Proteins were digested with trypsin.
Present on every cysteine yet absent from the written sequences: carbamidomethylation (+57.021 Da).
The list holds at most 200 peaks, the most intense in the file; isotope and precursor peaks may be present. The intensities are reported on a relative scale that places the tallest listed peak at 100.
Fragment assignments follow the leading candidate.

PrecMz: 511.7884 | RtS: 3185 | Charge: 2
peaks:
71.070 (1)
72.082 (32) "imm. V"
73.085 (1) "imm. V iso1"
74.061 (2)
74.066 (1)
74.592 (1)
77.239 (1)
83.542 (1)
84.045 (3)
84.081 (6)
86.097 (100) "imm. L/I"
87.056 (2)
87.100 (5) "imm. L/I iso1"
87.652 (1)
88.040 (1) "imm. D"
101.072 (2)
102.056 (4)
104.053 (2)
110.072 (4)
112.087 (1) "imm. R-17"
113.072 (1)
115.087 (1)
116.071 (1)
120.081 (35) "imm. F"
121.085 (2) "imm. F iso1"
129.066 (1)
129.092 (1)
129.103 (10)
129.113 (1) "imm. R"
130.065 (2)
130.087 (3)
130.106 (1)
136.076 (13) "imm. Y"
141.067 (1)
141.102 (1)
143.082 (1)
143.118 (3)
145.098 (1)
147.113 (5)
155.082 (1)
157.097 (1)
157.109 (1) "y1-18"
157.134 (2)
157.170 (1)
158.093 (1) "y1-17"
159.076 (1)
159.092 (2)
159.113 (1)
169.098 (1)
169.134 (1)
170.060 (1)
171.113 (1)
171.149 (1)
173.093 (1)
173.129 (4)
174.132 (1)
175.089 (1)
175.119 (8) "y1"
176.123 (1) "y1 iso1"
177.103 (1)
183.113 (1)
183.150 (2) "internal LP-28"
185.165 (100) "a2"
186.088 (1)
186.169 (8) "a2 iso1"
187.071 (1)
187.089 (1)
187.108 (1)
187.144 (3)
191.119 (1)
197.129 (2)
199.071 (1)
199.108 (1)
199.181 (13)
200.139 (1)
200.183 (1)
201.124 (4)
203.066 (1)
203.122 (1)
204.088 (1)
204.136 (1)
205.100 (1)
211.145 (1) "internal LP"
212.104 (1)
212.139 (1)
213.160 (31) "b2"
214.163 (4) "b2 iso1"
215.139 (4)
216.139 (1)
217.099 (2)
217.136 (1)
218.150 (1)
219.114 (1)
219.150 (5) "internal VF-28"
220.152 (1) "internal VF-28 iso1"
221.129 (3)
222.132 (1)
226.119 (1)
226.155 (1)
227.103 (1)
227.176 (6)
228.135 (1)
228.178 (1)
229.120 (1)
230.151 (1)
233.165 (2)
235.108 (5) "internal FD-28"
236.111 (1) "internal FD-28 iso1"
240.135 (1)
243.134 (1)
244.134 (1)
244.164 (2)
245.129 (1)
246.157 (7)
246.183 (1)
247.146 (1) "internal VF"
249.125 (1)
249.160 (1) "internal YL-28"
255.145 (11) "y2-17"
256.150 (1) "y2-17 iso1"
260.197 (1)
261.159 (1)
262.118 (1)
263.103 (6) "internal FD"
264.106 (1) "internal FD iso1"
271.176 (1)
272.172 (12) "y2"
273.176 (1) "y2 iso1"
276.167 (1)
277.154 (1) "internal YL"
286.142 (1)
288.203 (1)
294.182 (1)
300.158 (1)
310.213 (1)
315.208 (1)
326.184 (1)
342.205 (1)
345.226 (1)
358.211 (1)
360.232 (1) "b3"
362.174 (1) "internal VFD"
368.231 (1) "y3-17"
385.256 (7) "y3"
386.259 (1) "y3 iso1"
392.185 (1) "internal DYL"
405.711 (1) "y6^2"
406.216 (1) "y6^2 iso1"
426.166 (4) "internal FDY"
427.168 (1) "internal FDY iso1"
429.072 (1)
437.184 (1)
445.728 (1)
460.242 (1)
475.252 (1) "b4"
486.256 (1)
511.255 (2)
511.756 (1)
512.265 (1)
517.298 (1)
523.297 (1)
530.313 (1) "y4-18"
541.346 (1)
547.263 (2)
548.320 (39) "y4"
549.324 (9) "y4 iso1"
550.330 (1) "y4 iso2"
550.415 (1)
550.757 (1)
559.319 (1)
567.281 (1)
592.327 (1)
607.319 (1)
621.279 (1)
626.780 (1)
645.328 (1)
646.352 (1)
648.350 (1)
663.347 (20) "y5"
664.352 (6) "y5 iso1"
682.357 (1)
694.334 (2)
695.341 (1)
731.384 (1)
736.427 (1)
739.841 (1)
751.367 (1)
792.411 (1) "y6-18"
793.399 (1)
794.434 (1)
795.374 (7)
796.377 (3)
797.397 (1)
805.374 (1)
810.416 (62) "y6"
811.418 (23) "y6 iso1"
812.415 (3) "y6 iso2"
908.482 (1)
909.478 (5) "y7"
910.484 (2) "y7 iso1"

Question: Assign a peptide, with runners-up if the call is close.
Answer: LVFDYLPR - 99%

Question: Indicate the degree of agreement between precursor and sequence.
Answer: The mass error is +2.5 ppm, as the calculated m/z is 511.7871.

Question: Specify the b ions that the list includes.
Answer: b2, b3 and b4.

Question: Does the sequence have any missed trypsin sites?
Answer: There are none.

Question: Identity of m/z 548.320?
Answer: m/z: 548.320 | Ion: y4 | Description: the last 4 residues (YLPR), charge 1+